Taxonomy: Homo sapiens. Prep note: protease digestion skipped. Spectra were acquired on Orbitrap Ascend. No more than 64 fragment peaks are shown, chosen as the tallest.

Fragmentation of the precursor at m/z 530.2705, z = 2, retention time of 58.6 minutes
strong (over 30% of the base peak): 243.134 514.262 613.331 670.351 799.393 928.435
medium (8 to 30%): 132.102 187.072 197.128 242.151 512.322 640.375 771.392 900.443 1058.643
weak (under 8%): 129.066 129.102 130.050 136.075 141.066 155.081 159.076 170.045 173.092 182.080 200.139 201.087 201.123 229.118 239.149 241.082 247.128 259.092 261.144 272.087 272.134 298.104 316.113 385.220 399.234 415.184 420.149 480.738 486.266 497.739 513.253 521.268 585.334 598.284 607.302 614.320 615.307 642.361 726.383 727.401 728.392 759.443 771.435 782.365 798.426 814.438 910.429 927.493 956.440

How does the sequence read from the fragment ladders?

The neutral mass calculated from the precursor m/z 530.2705 and charge 2+ is 1058.526 Da.

We read the b series from the N-terminus, starting from a proton (1.007):
b2 272.134: +271.127 = a gap (could be D + R, in either order)
b3 385.220: +113.086 = L/I
b4 514.262: +129.042 = E
b5 613.331: +99.069 = V
b6 670.351: +57.020 = G
b7 799.393: +129.042 = E
b8 928.435: +129.042 = E
Remainder from the last b ion to MH+ minus water: 113.09 = L/I

Combined: [271.127 Da]LEVGEEL. These steps give only the mass of each gap. L = Leu or Ile.

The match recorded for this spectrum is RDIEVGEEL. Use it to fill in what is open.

RD accounts for the 271.127 gap (calc. 271.128).
The whole peptide comes to 1058.524 Da, against 1058.526 measured.

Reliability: near certain, 99%
Fragment annotation: 799.393 is b7 | 928.435 is b8 | 243.134 is y2-H2O | 670.351 is b6 | 613.331 is b5 | 514.262 is b4 | 900.443 is a8 | 132.102 is y1 | 187.072 is int(GE) | 585.334 is a5 | 521.268 is precursor-H2O^2+ | 316.113 is int(GEE) | 201.123 is int(DI-CO) | 159.076 is int(GE-CO) | 261.144 is y2 | 241.082 is int(EE-H2O) | 272.134 is b2 | 259.092 is int(EE) | 229.118 is int(DI) | 910.429 is b8-H2O | 782.365 is b7-NH3 | 298.104 is int(GEE-H2O) | 486.266 is a4 | 385.220 is b3 | 415.184 is int(EVGE)